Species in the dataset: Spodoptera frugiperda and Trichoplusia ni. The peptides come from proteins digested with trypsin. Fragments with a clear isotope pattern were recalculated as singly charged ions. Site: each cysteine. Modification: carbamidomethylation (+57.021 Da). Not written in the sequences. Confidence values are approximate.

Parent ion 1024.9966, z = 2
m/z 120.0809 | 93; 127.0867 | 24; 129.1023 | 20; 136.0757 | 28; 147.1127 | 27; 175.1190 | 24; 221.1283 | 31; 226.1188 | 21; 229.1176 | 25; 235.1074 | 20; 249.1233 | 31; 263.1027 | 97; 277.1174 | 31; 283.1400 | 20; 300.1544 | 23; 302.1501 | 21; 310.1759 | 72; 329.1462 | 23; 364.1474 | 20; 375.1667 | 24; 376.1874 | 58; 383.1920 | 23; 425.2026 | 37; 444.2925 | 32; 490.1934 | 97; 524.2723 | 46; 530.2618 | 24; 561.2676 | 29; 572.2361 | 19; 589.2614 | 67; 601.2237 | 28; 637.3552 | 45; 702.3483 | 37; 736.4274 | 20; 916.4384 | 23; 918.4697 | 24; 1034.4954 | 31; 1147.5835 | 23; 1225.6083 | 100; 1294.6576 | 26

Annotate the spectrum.
147.1127 = y1; 310.1759 = y2; 425.2026 = y3; 524.2723 = y4; 637.3552 = y5; 736.4274 = y6; 1225.6083 = y10; 263.1027 = b2; 376.1874 = b3; 129.1023 = y1-18; 530.2618 = b5-18; 235.1074 = a2; 221.1283 = TF-28 internal; 229.1176 = DL internal; 249.1233 = TF internal; 277.1174 = FE internal; 300.1544 = DLA internal; 329.1462 = NDV internal; 375.1667 = PYN internal; 490.1934 = PYND internal; 589.2614 = PYNDV internal; 702.3483 = PYNDVI internal; 120.0809 = F immonium; 136.0757 = Y immonium

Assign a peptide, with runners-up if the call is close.
FDLATFEPYNDVIVDYK (99%)

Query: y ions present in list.
y1, y2, y3, y4, y5, y6 and y10.

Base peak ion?
What appears at m/z 1225.6083 is y10, namely the last 10 residues (PYNDVIVDYK), charge 1+.

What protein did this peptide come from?
DNA-directed RNA polymerase III subunit RPC3 (LOC118271117, A0A9R0DRC6, Spodoptera frugiperda), residues 60 to 76 (not unique: other genes encoding it, 1).